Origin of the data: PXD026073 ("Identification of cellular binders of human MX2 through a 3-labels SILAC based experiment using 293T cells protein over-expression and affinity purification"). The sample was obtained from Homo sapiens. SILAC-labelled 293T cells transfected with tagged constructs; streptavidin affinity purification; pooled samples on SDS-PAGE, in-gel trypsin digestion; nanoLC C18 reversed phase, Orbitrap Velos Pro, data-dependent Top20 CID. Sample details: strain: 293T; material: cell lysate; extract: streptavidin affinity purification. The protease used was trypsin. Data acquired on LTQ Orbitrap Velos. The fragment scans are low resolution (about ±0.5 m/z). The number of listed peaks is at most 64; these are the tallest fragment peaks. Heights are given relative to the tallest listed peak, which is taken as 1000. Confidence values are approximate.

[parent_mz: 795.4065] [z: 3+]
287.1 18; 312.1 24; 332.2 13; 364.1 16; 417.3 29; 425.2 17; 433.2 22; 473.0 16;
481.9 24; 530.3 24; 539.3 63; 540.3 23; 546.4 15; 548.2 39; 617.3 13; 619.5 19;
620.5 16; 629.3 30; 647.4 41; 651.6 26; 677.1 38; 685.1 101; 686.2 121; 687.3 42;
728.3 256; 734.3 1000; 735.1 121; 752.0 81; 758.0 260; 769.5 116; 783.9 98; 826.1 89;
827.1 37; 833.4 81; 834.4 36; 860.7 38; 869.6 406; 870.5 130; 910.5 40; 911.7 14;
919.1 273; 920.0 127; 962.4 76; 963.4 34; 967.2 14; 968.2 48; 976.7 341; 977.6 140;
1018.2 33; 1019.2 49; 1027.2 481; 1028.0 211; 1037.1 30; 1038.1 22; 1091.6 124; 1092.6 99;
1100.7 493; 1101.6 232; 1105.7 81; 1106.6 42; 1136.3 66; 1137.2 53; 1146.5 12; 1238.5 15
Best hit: LAFTDVSIK[+57.0215]NFEEFFNLHR
Posterior probability: 0.90
PTMs: carbamidomethylation on K9; Formula: C111H162N28O31; Calculated mass: 2383.1961 Da; Error: +0.7 ppm; Cleavages seen: 17 of 18; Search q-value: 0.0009; Order taken from the database: F11-E12
Peak annotations: 312.1 = y2, 417.3 = y6^2, 425.2 = y3, 433.2 = b4, 481.9 = y7^2, 530.3 = b5-18, 539.3 = y4, 540.3 = y4 13C, 548.2 = b5, 629.3 = b6-18, 677.1 = y10^2, 685.1 = y16^3, 686.2 = y5, 687.3 = y5 13C, 728.3 = y17-18^3 or y17-17^3, 734.3 = b7, 752.0 = y18-18^3 or y18-17^3, 758.0 = y18^3, 769.5 = y11^2, 826.1 = y12^2, 833.4 = y6, 834.4 = y6 13C, 869.6 = y13^2, 919.1 = y14^2, 962.4 = y7, 963.4 = y7 13C, 976.7 = y15^2, 1027.2 = y16^2, 1037.1 = b17^2, 1091.6 = y17-18^2 or y8, 1100.7 = y17^2, 1105.7 = b18^2, 1136.3 = y18^2, 1146.5 = b10, 1238.5 = y9